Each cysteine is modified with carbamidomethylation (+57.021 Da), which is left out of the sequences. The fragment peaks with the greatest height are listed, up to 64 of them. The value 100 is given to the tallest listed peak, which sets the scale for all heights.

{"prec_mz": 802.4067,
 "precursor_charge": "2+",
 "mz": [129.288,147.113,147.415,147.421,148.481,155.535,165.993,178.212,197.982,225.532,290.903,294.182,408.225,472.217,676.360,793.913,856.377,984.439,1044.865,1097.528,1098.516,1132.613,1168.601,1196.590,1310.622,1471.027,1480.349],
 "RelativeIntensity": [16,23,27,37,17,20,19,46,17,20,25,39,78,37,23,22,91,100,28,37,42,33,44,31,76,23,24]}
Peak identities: [(147.11, "y1+ +K"), (294.18, "y2+ +F"), (408.23, "y3+ +N"), (1132.61, "y10+"), (472.22, "b4+"), (856.38, "b8+"), (984.44, "b9+ +Q"), (1097.53, "b10+ +L"), (1196.59, "b11+ +V"), (1310.62, "b12+ +N"), (1168.60, "a11+")]
Top candidate: [+42.0106]-ASRDPATDQLVNFK (near certain, 99%)
PTMs: acetylation on the N-terminus | Formula: C69H110N20O24 | Calculated monoisotopic mass: 1602.8002 Da | Mass error: -0.8 ppm | Intensity explained: 59% | Bond coverage: 7 of 13 | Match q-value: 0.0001 | Protein: Catalase (LOC113495760, A0A7E5VQN8) | Location: 2-15 | Organism: Trichoplusia ni | Measured neutral mass: 1602.799 Da | Order taken from the database: A1-D4, P5-D8

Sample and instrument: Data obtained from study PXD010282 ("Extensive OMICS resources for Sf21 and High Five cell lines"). Species in the dataset: Spodoptera frugiperda and Trichoplusia ni. Experimental condition: strain: High Five; material: cells; extract: tryptic peptides, high pH reversed-phase prefractionated; method: MaxQuant Andromeda peak list, HCD FTMS. Peptides were produced with trypsin as the protease. Fragment peaks have been charge-reduced to 1+ wherever their charge could be determined.